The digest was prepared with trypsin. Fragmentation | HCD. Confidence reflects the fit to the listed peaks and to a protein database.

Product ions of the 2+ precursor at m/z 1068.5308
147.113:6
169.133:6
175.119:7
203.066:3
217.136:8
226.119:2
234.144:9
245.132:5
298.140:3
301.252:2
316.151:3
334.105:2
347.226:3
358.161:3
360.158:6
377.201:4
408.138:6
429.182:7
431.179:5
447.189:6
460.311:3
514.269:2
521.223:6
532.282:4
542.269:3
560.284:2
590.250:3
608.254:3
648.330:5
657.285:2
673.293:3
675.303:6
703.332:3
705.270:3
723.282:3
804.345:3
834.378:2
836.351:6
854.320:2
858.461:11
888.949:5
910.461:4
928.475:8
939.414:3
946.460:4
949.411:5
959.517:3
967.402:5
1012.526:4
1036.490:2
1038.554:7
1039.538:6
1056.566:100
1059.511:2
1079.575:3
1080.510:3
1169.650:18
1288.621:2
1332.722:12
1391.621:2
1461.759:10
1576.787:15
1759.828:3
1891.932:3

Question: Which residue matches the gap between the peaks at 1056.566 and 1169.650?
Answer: The match is leucine or isoleucine (L/I): gap 113.084, residue mass 113.084.

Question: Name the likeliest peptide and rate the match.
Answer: LMDSIDEYIPTPIRDTEK (firm, 99%)

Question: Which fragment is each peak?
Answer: 147.11 [y1], 377.20 [y3], 648.33 [y5], 858.46 [y7], 959.52 [y8], 1056.57 [y9], 1169.65 [y10], 1332.72 [y11], 1461.76 [y12], 1576.79 [y13], 888.95 [y15²⁺], 1891.93 [y16], 946.46 [y16²⁺], 245.13 [b2], 360.16 [b3], 447.19 [b4], 560.28 [b5], 675.30 [b6], 804.35 [b7], 967.40 [b8], 1080.51 [b9], 1759.83 [b15], 1038.55 [y9-H2O], 1039.54 [y9-NH3], 429.18 [b4-H2O], 542.27 [b5-H2O], 657.29 [b6-H2O], 949.41 [b8-H2O], 217.14 [a2], 532.28 [a5], 939.41 [a8], 1059.51 [precursor-H2O²⁺], 203.07 [int DS], 298.14 [int DSI-H2O], 316.15 [int DSI], 334.11 [int MDS], 358.16 [int IDE], 408.14 [int DEY], 431.18 [int DSID], 521.22 [int IDEY]

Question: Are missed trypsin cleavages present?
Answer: 1 missed: after R14.

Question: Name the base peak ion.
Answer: The identity of the m/z 1056.566 peak is y9: the last 9 residues (PTPIRDTEK), charge 1+.

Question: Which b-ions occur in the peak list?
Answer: b2, b3, b4, b5, b6, b7, b8, b9 and b15.